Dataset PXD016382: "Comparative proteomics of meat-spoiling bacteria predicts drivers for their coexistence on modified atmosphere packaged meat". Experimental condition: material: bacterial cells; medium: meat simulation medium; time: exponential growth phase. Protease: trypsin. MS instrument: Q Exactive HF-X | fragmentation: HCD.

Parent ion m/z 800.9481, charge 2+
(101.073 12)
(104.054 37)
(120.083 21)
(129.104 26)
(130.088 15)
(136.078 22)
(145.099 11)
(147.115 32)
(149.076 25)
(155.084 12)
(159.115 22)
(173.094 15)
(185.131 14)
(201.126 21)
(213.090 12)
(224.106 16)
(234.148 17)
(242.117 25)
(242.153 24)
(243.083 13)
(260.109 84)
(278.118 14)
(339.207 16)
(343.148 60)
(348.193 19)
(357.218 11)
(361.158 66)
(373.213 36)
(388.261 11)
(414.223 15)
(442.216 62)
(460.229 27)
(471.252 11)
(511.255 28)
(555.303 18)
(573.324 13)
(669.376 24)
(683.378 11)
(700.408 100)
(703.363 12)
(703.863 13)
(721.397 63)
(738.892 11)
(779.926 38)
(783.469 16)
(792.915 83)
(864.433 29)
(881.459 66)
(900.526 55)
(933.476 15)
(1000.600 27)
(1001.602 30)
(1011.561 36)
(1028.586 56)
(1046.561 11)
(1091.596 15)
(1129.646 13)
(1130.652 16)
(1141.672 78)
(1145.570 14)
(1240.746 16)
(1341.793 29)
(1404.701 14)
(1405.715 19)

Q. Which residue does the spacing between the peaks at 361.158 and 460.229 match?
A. gap=99.071; residue=valine (V); residue mass=99.068

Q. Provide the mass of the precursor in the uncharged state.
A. From (m/z − 1.00728) × 2 we get 1599.882 Da.

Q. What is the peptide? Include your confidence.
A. MQTVIQVTPSQLQK
How sure: 99%

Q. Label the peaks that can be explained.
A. 147.12 (y1), 388.26 (y3), 700.41 (y6), 900.53 (y8), 1028.59 (y9), 1141.67 (y10), 1240.75 (y11), 1341.79 (y12), 260.11 (b2), 361.16 (b3), 460.23 (b4), 129.10 (y1-H2O), 130.09 (y1-NH3), 683.38 (y6-NH3), 1011.56 (y9-NH3), 243.08 (b2-NH3), 343.15 (b3-H2O), 442.22 (b4-H2O), 555.30 (b5-H2O), 201.13 (int. TV), 242.15 (int. IQ), 101.07 (Imm-Q), 104.05 (Imm-M)

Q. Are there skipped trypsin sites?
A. No missed sites.

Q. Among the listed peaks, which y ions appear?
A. y1, y3, y6, y8, y9, y10, y11 and y12.

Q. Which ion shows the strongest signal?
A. m/z 700.408 corresponds to y6, i.e. the last 6 residues (PSQLQK), charge 1+.